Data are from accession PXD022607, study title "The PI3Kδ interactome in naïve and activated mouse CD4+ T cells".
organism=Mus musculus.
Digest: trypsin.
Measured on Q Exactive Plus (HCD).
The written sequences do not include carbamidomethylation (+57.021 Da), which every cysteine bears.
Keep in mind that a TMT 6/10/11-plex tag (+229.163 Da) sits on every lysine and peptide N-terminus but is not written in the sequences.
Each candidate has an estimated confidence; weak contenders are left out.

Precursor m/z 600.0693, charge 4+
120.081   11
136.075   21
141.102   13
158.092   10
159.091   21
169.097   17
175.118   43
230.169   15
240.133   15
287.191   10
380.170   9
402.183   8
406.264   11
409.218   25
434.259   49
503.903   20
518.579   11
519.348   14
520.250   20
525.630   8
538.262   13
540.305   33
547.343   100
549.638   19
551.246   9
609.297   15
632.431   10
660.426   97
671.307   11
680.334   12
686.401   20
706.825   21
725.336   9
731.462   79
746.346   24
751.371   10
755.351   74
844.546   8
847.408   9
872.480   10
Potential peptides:
1) GFLLALPAAVVTPEAAAEAYR with a calcium ion in place of two protons (+37.947 Da); the site is not settled - 90%
Protein's organism: Mus musculus | Precursor neutral mass: 2396.248 Da
Ions assigned: y1 175.118, y3 409.218, y4 538.262, y5 609.297, y6 680.334, y7 751.371, b1 287.191, b2 434.259, b3 547.343, b4 660.426, b5 731.462, b6 844.546, y1-NH3 158.092, y4-H2O 520.250, a2 406.264, a3 519.348, a4 632.431, internal-PA-CO 141.102, internal-PA 169.097, internal-PAA 240.133, immonium F 120.081, immonium Y 136.075, whole tag 230.169